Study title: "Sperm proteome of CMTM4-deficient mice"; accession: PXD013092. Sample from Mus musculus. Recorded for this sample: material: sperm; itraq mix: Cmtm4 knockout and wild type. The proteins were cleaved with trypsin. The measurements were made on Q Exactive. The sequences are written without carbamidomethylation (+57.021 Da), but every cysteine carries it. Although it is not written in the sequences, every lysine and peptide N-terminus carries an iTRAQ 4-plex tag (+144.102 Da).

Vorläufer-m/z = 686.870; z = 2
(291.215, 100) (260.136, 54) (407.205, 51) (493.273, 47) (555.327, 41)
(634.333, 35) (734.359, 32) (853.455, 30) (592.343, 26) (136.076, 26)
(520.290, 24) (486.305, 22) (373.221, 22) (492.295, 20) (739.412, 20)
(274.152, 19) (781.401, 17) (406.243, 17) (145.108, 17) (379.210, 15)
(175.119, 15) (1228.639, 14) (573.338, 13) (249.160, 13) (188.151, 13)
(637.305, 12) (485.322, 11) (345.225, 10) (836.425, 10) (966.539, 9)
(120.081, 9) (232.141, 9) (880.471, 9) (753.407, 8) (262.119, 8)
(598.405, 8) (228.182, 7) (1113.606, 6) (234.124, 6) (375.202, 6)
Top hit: DFINFVSDK [high, 99%]
Chemical formula: C58[13C]6H97N13[15N]2O18
Share of listed intensity explained: 67%
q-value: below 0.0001
Protein: Thioredoxin-related transmembrane protein 1 (Tmx1, Q8VBT0)
Precursor neutral mass: 1371.725 Da
Order taken from the database: none
Fragment assignments: 291.215 = y1, 260.136 = b1, 407.205 = b2, 493.273 = y3, 634.333 = b4, 853.455 = y6, 592.343 = y4, 520.290 = b3, 492.295 = a3, 739.412 = y5, 781.401 = b5, 406.243 = y2, 145.108 = intact tag, 379.210 = a2, 836.425 = y6-NH3, 966.539 = y7, 120.081 = immonium F, 232.141 = a1, 880.471 = b6, 753.407 = a5, 262.119 = internal NF, 1113.606 = y8, 234.124 = internal NF-CO, 375.202 = internal FIN